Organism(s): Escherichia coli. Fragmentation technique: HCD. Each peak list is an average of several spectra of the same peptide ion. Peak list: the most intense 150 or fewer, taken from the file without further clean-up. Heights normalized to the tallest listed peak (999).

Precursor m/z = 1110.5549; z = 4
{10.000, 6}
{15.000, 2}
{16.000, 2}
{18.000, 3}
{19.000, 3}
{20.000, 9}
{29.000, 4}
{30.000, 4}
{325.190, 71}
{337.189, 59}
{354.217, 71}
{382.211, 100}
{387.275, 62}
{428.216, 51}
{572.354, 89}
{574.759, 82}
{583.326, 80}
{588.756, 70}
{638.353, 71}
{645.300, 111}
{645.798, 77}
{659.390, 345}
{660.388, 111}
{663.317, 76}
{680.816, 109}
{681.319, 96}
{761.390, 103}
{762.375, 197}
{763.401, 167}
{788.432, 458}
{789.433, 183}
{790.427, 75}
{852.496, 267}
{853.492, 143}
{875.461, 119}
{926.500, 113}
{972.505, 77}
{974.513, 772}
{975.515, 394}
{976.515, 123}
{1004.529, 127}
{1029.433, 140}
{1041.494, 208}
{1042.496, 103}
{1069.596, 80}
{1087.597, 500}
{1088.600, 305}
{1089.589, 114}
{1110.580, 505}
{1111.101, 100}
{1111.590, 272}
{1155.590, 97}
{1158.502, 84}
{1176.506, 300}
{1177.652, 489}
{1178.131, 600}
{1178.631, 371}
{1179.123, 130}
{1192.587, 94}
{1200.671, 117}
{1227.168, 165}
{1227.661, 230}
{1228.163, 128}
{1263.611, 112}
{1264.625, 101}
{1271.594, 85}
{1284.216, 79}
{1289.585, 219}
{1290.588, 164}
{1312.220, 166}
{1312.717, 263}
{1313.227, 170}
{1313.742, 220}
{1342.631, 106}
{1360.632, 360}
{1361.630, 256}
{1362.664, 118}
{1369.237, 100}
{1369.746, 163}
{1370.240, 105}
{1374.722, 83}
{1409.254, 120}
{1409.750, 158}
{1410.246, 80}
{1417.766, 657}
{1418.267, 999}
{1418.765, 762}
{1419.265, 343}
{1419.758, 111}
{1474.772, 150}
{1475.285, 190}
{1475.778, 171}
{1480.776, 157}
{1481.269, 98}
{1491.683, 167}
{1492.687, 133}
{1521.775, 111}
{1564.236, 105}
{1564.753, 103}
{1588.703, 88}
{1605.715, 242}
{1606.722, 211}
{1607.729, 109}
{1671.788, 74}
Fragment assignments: y3+ +IVR (387.275), y5+ +NA (572.354), y6+ +S (659.390), y7+ +E (788.432), y8+ +W (974.513), y9+ +L (1087.597), y10+ +I (1200.671), y21++ (1227.168), y23++ +GL (1312.220), y24++ +N (1369.237), y25++ +P (1417.766), y26++ +N (1474.772), b9+ (1029.433), b10+ +F (1176.506), b10++ (588.756), b11+ +L (1289.585), b11++ (645.300), b12+ +A (1360.632), b12++ (680.816), b13+ +M (1491.683), b14+ +N (1605.715), y9-H2O+ (1069.596), y25-NH3++ (1409.254), b10-H2O+ (1158.502), b11-H2O+ (1271.594), b12-H2O+ (1342.631), b14-NH3+ (1588.703), int. PNGL (382.211), b11++ isotope (645.798), y6+ isotope (660.388), b12++ isotope (681.319), y7+ isotope (789.433), y7+ 2nd isotope (790.427), y8+ isotope (975.515), y8+ 2nd isotope (976.515), y9+ isotope (1088.600), y9+ 2nd isotope (1089.589), y21++ isotope (1227.661), y21++ 2nd isotope (1228.163), b11+ isotope (1290.588), y23++ isotope (1312.717), y23++ 2nd isotope (1313.227), y23++ 3rd isotope (1313.742), b12+ isotope (1361.630), y24++ isotope (1369.746), y24++ 2nd isotope (1370.240), y25-NH3++ isotope (1409.750), y25-NH3++ 2nd isotope (1410.246), y25++ isotope (1418.267), y25++ 2nd isotope (1418.765), y25++ 3rd isotope (1419.265), y26++ isotope (1475.285), y26++ 2nd isotope (1475.778), b13+ isotope (1492.687), b14+ isotope (1606.722), b14+ 2nd isotope (1607.729)
Ranked matches: {"EFGINHDTDFLAMNPNGLVPLLRDDESDLILWESNAIVR": "90%"}
Modifications: none
Monoisotopic mass: 4438.1904 Da
Intensity explained: 67%
Order taken from the database: E1-D9, G17-L18, V19-L29, N35-A36, I37-R39